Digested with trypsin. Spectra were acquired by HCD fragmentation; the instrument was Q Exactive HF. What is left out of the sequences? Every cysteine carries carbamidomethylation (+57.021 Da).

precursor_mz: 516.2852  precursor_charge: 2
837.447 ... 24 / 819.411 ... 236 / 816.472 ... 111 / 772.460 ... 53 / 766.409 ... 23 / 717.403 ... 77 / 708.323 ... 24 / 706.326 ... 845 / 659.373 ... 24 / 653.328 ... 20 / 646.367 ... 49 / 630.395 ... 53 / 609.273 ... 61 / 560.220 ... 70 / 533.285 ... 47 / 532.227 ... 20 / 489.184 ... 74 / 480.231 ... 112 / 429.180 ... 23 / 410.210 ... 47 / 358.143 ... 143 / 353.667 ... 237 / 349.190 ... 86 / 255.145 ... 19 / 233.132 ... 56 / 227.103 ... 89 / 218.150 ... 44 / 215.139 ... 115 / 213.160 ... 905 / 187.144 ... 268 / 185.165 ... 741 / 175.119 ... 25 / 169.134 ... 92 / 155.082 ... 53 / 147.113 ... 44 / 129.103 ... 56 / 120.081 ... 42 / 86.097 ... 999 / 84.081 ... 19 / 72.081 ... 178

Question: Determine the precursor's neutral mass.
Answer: Multiplying (m/z − 1.00728) by 2 gives a neutral mass of 1030.556 Da.

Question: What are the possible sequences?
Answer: LVIPEMMAK
Probability correct: 0.99

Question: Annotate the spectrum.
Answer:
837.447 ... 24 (unknown) / 819.411 ... 236 (y7) / 816.472 ... 111 (unknown) / 772.460 ... 53 (unknown) / 766.409 ... 23 (unknown) / 717.403 ... 77 (unknown) / 708.323 ... 24 (unknown) / 706.326 ... 845 (y6) / 659.373 ... 24 (unknown) / 653.328 ... 20 (unknown) / 646.367 ... 49 (unknown) / 630.395 ... 53 (unknown) / 609.273 ... 61 (y5) / 560.220 ... 70 (int PEMMA) / 533.285 ... 47 (unknown) / 532.227 ... 20 (unknown) / 489.184 ... 74 (int PEMM) / 480.231 ... 112 (y4) / 429.180 ... 23 (unknown) / 410.210 ... 47 (y7++) / 358.143 ... 143 (int PEM) / 353.667 ... 237 (y6++) / 349.190 ... 86 (y3) / 255.145 ... 19 (unknown) / 233.132 ... 56 (unknown) / 227.103 ... 89 (int PE) / 218.150 ... 44 (y2) / 215.139 ... 115 (unknown) / 213.160 ... 905 (b2) / 187.144 ... 268 (unknown) / 185.165 ... 741 (a2) / 175.119 ... 25 (unknown) / 169.134 ... 92 (unknown) / 155.082 ... 53 (unknown) / 147.113 ... 44 (y1) / 129.103 ... 56 (y1-H2O) / 120.081 ... 42 (unknown) / 86.097 ... 999 (imm(L/I)) / 84.081 ... 19 (imm(K-NH3)) / 72.081 ... 178 (imm(V))

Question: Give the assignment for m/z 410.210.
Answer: For m/z 410.210, the assignment is y7++: the last 7 residues (IPEMMAK), charge 2+.

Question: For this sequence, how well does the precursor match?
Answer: Computed m/z 516.2850, giving +0.3 ppm error.